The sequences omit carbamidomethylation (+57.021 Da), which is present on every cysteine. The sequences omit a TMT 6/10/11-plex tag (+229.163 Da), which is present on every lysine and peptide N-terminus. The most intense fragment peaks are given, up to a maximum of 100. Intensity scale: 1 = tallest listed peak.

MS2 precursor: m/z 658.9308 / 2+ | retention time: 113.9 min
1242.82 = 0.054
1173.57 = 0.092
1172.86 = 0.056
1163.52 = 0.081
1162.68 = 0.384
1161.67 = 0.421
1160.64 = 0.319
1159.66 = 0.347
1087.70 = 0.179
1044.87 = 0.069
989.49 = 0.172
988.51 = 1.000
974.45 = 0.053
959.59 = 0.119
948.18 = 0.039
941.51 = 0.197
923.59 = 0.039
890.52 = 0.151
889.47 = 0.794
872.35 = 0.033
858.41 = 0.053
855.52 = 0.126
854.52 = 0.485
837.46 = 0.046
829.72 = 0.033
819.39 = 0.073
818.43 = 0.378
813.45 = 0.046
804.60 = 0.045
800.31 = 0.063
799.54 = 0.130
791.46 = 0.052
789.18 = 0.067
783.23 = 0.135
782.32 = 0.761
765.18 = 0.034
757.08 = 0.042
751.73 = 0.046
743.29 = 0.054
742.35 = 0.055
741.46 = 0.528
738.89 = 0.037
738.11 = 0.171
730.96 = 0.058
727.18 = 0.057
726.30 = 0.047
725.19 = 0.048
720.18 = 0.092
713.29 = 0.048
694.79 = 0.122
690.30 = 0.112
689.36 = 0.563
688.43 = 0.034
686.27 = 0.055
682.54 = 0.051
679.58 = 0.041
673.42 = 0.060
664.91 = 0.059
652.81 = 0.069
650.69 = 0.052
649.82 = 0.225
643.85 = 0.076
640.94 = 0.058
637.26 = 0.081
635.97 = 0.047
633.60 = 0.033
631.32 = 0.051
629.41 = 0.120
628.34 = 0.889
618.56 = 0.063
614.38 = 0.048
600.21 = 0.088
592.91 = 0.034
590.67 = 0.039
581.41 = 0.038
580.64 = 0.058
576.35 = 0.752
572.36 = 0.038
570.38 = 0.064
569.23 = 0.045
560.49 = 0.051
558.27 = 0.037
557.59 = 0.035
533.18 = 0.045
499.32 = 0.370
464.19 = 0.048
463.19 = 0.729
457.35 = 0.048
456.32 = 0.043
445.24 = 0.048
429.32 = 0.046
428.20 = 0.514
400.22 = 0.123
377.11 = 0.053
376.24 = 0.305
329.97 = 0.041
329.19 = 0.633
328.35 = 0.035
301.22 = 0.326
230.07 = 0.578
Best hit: VVAEILSK
Certainty: 99%
Calculated monoisotopic mass: 1315.8481 Da
Cleavages seen: 7 of 7
Protein match: Endophilin-A3 (SH3GL3, Q99963)
Residues the ladder does not order: none
Peak identities: 988.51 (y_7); 628.34 (b_4); 889.47 (y_6); 576.35 (y_3); 463.19 (y_2); 329.19 (b_1); 689.36 (y_4); 741.46 (b_5); 428.20 (b_2); 854.52 (b_6); 818.43 (y_5); 499.32 (b_3); 301.22 (a_1); 376.24 (y_1); 649.82 (prec-H2O^2); 941.51 (b_7); 989.49 (y_7+i); 890.52 (y_6+i); 855.52 (b_6+i); 400.22 (a_2); 629.41 (b_4+i); 690.30 (y_4+i); 819.39 (y_5+i); 742.35 (b_5+i); 377.11 (y_1+i); 464.19 (y_2+i); 429.32 (b_2+i); 923.59 (b_7-H2O)

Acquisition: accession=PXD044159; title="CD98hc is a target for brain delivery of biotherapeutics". The sample analysed here came from Homo sapiens. Digestion enzyme: trypsin. Instrument = Orbitrap Fusion; fragmentation = CID. Fragments were measured at unit resolution, so match them within 0.5 m/z.